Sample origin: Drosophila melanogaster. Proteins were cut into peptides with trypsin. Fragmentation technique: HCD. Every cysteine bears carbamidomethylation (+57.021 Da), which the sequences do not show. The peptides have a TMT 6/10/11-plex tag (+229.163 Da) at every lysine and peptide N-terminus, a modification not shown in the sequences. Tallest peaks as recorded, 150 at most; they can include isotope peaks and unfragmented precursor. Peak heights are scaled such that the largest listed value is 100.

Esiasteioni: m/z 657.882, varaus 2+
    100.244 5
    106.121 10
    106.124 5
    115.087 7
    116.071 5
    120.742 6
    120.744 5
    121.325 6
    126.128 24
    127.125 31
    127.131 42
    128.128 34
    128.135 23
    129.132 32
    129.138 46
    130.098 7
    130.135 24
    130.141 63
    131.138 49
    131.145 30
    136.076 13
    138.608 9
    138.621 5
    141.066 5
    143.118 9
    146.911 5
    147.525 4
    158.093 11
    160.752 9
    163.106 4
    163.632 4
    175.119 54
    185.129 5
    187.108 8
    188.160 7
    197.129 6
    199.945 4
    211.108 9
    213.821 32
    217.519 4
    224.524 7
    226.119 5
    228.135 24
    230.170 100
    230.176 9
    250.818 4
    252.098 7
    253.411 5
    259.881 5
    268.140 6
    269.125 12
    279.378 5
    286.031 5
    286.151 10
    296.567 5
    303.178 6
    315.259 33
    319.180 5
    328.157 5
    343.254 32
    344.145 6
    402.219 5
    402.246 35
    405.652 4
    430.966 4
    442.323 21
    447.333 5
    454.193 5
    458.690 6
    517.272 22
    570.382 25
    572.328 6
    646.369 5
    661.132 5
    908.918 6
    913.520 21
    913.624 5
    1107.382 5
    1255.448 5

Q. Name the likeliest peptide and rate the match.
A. IVQLDDVQR
Estimated confidence: very strong

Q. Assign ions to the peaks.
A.
  230.170 tag ion
  130.141 reporter ion
  175.119 y1
  131.138 reporter ion
  129.138 reporter ion
  127.131 reporter ion
  402.246 y3
  128.128 reporter ion
  315.259 a1
  343.254 b1
  129.132 reporter ion
  127.125 reporter ion
  131.145 reporter ion
  570.382 b3
  130.135 reporter ion
  126.128 reporter ion
  128.135 reporter ion
  517.272 y4
  442.323 b2
  913.520 b6
  158.093 y1-NH3
  286.151 y2-NH3
  344.145 LDD internal
  303.178 y2

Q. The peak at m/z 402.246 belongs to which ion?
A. That's y3 at m/z 402.246, in other words the last 3 residues (VQR), charge 1+.

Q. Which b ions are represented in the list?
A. b1, b2, b3 and b6.